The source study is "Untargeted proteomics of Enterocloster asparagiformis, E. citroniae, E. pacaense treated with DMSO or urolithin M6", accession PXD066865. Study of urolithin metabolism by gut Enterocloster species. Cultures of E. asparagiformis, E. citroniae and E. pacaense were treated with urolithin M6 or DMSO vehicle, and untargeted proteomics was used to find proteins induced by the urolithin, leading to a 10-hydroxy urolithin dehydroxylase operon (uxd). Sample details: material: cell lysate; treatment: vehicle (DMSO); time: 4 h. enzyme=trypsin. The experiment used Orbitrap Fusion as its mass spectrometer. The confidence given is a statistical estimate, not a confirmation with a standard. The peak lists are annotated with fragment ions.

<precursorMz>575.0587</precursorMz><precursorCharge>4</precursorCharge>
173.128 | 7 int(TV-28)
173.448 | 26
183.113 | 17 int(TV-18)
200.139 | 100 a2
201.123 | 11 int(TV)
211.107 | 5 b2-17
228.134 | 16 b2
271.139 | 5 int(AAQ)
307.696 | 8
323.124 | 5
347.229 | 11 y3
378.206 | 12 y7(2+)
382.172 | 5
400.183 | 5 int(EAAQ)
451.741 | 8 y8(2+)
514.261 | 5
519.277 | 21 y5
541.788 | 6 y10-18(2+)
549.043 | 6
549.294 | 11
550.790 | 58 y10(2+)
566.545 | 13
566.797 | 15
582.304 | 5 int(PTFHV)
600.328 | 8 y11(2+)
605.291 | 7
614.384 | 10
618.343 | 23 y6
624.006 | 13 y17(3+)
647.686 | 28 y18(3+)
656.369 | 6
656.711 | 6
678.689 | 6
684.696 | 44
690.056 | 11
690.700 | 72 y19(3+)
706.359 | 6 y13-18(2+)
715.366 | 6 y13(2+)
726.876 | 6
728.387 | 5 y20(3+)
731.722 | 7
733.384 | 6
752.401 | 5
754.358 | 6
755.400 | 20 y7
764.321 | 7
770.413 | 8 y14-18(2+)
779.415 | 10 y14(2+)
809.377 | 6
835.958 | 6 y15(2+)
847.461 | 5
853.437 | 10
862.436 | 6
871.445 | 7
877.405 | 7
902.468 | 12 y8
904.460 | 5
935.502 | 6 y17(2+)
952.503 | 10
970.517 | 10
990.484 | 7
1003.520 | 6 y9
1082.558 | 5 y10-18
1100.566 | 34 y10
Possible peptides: {"NIEAAQLKETVPTFHVGDTVK": "near certain, 99%"}
PTMs: none | Error: -0.3 ppm | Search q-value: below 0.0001 | Stretches of unproven order: A5-Q6, E9-T10, G17-D18, T19-K21